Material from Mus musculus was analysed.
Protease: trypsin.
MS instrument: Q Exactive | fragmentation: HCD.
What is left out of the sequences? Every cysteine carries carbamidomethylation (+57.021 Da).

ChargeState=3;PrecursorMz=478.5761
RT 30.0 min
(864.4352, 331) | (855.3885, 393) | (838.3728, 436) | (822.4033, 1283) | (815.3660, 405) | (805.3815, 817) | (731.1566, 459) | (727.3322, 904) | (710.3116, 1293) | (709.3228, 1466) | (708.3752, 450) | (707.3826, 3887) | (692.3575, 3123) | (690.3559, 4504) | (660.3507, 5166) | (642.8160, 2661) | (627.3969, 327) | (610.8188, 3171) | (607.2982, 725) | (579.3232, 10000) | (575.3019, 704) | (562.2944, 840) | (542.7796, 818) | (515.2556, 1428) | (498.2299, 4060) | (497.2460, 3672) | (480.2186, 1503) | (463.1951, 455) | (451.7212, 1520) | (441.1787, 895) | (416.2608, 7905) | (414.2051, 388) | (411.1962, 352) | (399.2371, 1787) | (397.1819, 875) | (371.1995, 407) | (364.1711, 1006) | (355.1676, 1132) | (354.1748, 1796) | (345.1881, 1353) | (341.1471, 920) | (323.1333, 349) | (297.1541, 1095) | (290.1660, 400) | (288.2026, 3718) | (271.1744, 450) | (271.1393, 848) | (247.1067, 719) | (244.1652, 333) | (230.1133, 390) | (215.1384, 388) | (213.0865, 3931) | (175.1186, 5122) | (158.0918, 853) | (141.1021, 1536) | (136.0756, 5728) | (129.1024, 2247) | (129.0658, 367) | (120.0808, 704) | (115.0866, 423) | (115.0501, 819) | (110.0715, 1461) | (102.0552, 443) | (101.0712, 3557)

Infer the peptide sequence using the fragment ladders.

Precursor (3+) at m/z 478.5761: neutral mass 1432.706 Da.

Series: y; read from: C-terminus; start: water plus a proton (19.018):
y1 175.1186: +156.1008 = R
y2 288.2026: +113.0840 = L/I
y3 416.2608: +128.0582 = Q
y4 579.3232: +163.0624 = Y
y5 707.3826: +128.0594 = Q
y6 822.4033: +115.0207 = D
From the last y ion to the intact peptide (MH+): 611.31 = residues not identified by this step

From a start of one proton (1.007), the b ions read from the N-terminal end:
b 371.1995: +370.1922 = residues not identified by this step
b 515.2556: +144.0561 = a gap that fits G + S (order open)
b 727.3322: +212.0766 = a gap that fits D + P (order open)
b 855.3885: +128.0563 = Q

The complement of y 822.4033 lies 97.06 from b 515.2556: P

Partial sequence: [370.1922 Da][144.0561 Da]PDQYQLR. Read L as L or I.

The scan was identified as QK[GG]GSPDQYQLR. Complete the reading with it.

The gap of 370.1922 is QK[GG], calculated 370.196.
The gap of 144.0561 is GS, calculated 144.053.
Whole peptide: calculated 1432.706 Da, measured 1432.706.

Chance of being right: 99%
What each peak is: 175.1186 = y1, 288.2026 = y2, 416.2608 = y3, 579.3232 = y4, 290.1660 = y4(2+), 707.3826 = y5, 822.4033 = y6, 371.1995 = b2, 515.2556 = b4, 727.3322 = b6, 364.1711 = b6(2+), 855.3885 = b7, 158.0918 = y1-17, 271.1744 = y2-17, 399.2371 = y3-17, 562.2944 = y4-17, 690.3559 = y5-17, 805.3815 = y6-17, 451.7212 = y7-17(2+), 354.1748 = b2-17, 411.1962 = b3-17, 497.2460 = b4-18, 498.2299 = b4-17, 709.3228 = b6-18, 710.3116 = b6-17, 355.1676 = b6-18(2+), 838.3728 = b7-17, 101.0712 = a1, 213.0865 = internal-PD, 341.1471 = internal-PDQ, 136.0756 = immonium Y